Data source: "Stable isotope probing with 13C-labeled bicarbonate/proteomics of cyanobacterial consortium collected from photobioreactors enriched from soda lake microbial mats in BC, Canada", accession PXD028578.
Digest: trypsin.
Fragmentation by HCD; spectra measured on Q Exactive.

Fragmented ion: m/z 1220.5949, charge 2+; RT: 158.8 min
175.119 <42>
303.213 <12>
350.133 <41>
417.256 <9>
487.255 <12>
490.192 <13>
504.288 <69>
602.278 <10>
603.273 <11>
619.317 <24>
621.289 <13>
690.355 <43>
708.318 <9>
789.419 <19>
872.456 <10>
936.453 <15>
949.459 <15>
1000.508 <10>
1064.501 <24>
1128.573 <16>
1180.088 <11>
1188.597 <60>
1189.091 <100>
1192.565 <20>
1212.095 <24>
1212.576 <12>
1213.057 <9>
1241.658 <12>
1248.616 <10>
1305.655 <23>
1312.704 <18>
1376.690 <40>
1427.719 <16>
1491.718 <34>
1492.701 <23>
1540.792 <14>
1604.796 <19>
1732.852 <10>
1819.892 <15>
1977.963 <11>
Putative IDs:
1) GEYLSASQLDALQQM[Oxidation]VADSNKR (99%)
Error: +2.1 ppm | Matched intensity: 76% | Backbone bonds with an ion: 16 of 21 | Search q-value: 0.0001 | Observed mass: 2439.175 Da | Order not fixed by the main ion series: G1-Y3, S5-A6, D10-A11
Matched peaks: 175.12 (y1+ +R); 303.21 (y2+ +K); 417.26 (y3+ +N); 504.29 (y4+ +S); 619.32 (y5+ +D); 690.36 (y6+ +A); 789.42 (y7+ +V); 936.45 (y8+ +M[Oxidation]); 1192.57 (y10+ +QQ); 1305.66 (y11+ +L); 1491.72 (y13+ +DA); 1604.80 (y14+ +L); 1732.85 (y15+ +Q); 1819.89 (y16+ +S); 1977.96 (y18+ +SA); 350.13 (b3+ +GEY); 621.29 (b6+ +LSA); 708.32 (b7+ +S); 949.46 (b9+ +QL); 1248.62 (b12+ +DAL); 872.46 (y8-CH4SO+); 1128.57 (y10-CH4SO+); 1241.66 (y11-CH4SO+); 1427.72 (y13-CH4SO+); 603.27 (b6-H2O+); 1188.60 (p-CH4SO++); 1189.09 (p-CH4SO++ 13C)